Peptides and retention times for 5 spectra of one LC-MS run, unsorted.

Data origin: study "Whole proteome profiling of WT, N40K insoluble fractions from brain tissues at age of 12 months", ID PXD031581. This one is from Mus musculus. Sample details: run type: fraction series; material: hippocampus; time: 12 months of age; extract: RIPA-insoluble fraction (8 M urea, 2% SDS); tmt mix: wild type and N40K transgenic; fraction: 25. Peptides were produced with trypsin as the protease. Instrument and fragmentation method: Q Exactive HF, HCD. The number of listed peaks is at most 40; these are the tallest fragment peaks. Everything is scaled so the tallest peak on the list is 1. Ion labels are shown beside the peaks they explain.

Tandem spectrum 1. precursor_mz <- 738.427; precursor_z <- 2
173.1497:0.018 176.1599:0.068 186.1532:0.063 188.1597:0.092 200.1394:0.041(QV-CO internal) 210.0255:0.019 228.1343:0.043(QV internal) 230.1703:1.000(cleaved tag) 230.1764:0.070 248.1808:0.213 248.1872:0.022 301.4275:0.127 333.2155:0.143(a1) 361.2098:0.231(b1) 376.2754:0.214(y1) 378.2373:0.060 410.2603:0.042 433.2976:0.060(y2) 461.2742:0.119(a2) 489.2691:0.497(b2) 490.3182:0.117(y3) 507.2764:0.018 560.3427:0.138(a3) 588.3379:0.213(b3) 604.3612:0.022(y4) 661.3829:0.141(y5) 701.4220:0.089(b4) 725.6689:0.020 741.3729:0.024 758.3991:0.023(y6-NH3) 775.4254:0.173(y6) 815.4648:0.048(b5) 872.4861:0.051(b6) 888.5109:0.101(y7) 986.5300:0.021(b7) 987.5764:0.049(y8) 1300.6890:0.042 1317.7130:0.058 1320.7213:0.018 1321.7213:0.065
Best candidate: [TMT6plex]-MQVLNGNGGK[TMT6plex] - 99%
tR = 41.8 min

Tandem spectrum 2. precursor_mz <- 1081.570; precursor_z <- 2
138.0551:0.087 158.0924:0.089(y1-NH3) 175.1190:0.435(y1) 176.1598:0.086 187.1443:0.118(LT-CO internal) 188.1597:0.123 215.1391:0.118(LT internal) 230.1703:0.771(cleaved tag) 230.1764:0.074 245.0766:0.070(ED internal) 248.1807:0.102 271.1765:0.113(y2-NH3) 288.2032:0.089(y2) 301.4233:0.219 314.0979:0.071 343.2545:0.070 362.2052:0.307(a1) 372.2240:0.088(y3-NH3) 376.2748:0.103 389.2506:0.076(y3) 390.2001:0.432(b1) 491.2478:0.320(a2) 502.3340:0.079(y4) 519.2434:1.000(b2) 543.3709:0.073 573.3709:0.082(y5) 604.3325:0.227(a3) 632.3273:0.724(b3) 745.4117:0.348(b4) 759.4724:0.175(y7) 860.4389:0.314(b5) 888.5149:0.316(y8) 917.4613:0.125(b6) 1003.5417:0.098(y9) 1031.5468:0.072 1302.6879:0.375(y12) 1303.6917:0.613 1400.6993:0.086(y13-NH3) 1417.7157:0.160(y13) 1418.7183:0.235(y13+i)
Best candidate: [TMT6plex]-C[Carbamidomethyl]ELIN[Deamidated]GIEDESVALTLR - 99%
tR = 89.1 min

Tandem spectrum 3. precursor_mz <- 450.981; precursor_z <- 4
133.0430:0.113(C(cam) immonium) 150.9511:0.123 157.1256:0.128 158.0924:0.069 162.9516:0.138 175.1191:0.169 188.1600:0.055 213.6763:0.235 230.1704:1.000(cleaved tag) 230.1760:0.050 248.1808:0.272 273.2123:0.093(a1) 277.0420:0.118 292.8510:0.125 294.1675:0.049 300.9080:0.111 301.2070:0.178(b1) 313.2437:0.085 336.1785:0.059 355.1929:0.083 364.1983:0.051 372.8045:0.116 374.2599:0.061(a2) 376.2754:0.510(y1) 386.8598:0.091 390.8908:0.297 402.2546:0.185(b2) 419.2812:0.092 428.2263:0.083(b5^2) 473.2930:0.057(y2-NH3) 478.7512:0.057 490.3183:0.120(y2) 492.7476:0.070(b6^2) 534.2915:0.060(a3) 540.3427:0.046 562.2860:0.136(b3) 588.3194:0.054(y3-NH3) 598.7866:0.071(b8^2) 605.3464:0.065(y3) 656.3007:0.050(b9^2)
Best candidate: [TMT6plex]-ATC[Carbamidomethyl]HREPDN[Deamidated]NK[TMT6plex] - 98%
tR = 16.0 min

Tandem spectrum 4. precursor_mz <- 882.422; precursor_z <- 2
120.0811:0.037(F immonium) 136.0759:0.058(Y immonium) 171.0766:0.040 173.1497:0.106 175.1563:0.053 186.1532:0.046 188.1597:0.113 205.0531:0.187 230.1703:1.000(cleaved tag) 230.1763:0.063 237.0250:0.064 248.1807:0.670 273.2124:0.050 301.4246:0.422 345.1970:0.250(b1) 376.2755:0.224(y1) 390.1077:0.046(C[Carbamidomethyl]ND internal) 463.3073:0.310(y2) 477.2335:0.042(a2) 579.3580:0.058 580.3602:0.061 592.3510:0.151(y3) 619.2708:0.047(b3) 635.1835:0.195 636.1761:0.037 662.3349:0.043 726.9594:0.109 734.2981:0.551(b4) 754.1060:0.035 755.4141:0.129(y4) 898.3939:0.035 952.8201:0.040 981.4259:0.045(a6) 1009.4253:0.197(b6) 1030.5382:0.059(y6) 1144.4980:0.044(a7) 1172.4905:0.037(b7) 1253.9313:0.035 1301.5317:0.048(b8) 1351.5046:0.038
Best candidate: [TMT6plex]-N[Deamidated]C[Carbamidomethyl]NDFQYESK[TMT6plex] - 98%
tR = 36.7 min

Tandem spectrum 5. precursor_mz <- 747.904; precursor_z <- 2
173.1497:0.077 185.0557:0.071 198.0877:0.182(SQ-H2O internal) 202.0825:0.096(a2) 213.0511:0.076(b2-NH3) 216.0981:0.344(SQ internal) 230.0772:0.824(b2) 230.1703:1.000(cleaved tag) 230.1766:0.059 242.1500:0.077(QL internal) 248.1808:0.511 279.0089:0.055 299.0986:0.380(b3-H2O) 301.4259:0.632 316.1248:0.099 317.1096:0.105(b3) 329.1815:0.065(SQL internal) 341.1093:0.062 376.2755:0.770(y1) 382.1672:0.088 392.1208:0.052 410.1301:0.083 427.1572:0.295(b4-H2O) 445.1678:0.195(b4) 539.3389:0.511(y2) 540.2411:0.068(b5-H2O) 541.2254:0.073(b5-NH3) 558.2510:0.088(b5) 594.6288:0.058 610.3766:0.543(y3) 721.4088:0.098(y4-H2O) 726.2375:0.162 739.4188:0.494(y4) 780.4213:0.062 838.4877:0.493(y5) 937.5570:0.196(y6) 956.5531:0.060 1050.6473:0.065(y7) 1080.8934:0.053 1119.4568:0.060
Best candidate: NDSQLVVEAYK[TMT6plex] - 99%
tR = 48.4 min